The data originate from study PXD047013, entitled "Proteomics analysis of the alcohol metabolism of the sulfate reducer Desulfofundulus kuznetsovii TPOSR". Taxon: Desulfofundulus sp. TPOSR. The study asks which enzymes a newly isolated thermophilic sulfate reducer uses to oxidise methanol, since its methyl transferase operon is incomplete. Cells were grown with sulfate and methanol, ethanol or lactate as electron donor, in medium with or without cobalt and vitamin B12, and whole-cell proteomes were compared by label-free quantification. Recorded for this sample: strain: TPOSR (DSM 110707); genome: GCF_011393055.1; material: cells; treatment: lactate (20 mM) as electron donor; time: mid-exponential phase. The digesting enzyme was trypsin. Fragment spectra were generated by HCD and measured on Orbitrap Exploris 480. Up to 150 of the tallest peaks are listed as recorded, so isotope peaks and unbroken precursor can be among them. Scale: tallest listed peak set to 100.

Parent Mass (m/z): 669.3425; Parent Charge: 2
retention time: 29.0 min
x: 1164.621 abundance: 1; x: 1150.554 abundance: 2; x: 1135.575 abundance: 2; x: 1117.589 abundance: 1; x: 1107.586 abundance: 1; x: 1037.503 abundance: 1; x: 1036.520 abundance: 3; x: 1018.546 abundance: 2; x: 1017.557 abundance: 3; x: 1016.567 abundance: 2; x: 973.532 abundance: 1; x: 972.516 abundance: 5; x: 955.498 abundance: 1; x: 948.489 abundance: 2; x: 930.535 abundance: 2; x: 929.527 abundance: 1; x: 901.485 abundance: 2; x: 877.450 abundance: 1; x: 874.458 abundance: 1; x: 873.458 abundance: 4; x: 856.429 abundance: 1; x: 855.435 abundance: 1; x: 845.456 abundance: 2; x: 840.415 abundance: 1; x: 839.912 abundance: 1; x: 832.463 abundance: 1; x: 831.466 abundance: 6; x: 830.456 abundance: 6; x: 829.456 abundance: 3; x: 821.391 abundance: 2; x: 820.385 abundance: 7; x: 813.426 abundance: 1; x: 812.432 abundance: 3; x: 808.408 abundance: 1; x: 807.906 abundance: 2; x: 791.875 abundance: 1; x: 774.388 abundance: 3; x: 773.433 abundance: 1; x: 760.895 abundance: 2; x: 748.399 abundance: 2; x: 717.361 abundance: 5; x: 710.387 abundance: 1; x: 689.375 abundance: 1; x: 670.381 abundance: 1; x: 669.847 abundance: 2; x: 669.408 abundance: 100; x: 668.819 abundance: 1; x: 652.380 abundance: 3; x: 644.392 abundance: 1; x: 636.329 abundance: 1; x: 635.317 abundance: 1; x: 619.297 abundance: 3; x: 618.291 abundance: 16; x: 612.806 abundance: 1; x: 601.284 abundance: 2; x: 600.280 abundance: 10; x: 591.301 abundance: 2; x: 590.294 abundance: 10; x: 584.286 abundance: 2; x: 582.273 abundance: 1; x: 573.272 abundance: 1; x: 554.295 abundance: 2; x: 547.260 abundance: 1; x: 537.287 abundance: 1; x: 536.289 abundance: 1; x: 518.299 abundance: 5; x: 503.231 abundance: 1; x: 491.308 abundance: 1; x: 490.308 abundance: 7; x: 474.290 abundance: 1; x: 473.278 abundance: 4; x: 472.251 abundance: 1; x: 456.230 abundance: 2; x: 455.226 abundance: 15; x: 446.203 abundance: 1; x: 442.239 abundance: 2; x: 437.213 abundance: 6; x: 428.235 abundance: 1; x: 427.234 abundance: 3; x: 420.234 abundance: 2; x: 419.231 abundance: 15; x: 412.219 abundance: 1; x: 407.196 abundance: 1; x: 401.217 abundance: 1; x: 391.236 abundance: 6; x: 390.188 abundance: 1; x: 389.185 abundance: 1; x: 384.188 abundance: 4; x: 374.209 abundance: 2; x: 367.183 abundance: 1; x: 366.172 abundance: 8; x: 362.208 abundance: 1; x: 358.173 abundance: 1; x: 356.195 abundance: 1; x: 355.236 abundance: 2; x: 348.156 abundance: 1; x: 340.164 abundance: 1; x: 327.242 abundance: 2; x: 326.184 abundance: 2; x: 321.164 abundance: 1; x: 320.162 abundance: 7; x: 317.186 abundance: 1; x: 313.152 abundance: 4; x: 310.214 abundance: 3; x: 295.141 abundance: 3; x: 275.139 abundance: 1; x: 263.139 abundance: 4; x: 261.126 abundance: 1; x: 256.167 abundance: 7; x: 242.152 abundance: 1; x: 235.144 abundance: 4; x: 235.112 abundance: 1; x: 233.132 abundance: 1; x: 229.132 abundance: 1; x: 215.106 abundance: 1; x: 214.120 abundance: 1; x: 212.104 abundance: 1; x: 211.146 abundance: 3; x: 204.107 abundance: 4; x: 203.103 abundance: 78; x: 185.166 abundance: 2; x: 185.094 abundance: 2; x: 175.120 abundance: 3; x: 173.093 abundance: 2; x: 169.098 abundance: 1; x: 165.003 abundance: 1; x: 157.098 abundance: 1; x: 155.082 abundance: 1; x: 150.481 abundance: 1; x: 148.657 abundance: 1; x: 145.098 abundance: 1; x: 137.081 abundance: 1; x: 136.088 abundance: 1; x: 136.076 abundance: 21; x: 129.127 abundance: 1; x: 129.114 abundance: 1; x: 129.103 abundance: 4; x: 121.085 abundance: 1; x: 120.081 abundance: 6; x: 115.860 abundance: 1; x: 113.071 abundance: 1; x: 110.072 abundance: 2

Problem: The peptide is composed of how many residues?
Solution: 14 amino acid residues.

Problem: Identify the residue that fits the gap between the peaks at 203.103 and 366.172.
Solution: Observed difference: 163.069. Matching residue: tyrosine (Y). Residue mass: 163.063.

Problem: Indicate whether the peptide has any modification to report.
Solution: No.

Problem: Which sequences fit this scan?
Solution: VGVYVPGGTAAYPS [0.99]

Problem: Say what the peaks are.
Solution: a2 at 129.103, Imm-Y at 136.076, Imm-Y 13C at 137.081, internal TA-CO at 145.098, internal PG at 155.082, b2 at 157.098, internal TA at 173.093, y2-H2O at 185.094, y2 at 203.103, y2 13C at 204.107, internal PGG at 212.104, internal YP-CO at 233.132, internal VY-CO at 235.144, b3 at 256.167, internal YP at 261.126, internal VY at 263.139, internal PGGT at 313.152, internal GVY at 320.162, internal GVY 13C at 321.164, y3-H2O at 348.156, internal VYV at 362.208, y3 at 366.172, internal PGGTA at 384.188, a4 at 391.236, b4-H2O at 401.217, internal TAAY at 407.196, b4 at 419.231, b4 13C at 420.234, y4 at 437.213, internal PGGTAA at 455.226, internal PGGTAA 13C at 456.230, a5 at 490.308, a5 13C at 491.308, b5 at 518.299, b9-H2O at 812.432, y9 at 820.385, y9 13C at 821.391, b9 at 830.456, b9 13C at 831.466, b9 13C2 at 832.463, b10 at 901.485, b11 at 972.516, a12 at 1107.586, b12-H2O at 1117.589, b12 at 1135.575

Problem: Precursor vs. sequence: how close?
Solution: Against the calculated m/z of 669.3404, the error is +3.1 ppm.